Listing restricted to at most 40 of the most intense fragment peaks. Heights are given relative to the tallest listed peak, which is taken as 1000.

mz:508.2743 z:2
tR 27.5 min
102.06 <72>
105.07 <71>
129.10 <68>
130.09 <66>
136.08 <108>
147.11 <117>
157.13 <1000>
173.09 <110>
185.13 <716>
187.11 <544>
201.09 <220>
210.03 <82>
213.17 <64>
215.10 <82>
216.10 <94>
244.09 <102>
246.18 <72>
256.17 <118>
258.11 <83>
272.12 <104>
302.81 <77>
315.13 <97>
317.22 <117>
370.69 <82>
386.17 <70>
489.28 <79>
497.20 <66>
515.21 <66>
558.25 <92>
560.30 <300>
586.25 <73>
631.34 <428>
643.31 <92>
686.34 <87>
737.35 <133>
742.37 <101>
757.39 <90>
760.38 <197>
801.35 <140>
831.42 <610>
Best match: ALAEAGADAVK (confidence 0.99)
Modifications: none
Chemical formula: C43H74N12O16
Error: -0.5 ppm
Share of listed intensity explained: 68%
Bonds covered: 7 of 10
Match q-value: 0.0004
Precursor neutral mass: 1014.534 Da
Fragment ions:
mz,ion
102.06,imm(E)
129.10,y1-H2O
130.09,y1-NH3
147.11,y1
157.13,a2
173.09,internal AE-CO
185.13,b2
201.09,internal AE
244.09,internal GAD
246.18,y2
256.17,b3
258.11,internal EAG
272.12,internal AEA
315.13,internal AGAD
317.22,y3
560.30,y6
631.34,y7
742.37,y8-H2O
760.38,y8
831.42,y9

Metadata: Proteolysis: trypsin.